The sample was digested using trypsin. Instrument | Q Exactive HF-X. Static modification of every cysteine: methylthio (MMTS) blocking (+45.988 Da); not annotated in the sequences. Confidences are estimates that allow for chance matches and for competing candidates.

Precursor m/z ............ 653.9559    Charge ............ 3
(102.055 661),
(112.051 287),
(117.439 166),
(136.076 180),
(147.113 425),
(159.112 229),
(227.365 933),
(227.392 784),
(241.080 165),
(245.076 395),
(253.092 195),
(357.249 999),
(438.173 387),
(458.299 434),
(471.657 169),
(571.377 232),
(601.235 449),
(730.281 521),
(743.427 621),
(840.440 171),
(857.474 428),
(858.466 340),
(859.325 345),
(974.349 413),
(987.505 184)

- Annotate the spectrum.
  immonium E = 102.055; immonium Y = 136.076; y1+ = 147.113; internal ED = 245.076; b2+ = 253.092; y3+ = 357.249; b4+ = 438.173; y4+ = 458.299; y5+ = 571.377; b5+ = 601.235; b6+ = 730.281; y7+ = 743.427; y8-NH3+ = 840.440; y8+ = 857.474; b7+ = 859.325; b8+ = 974.349

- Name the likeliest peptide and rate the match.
  DHANYEEDENGDITPIK
Conf.: 0.99
Could also be: none

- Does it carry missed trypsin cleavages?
  No missed cleavages.

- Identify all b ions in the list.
  b2, b4, b5, b6, b7 and b8.

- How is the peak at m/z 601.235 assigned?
  The signal at m/z 601.235 corresponds to b5+, namely the first 5 residues (DHANY), charge 1+.

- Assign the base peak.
  The m/z 357.249 peak is y3+, meaning the last 3 residues (PIK), charge 1+.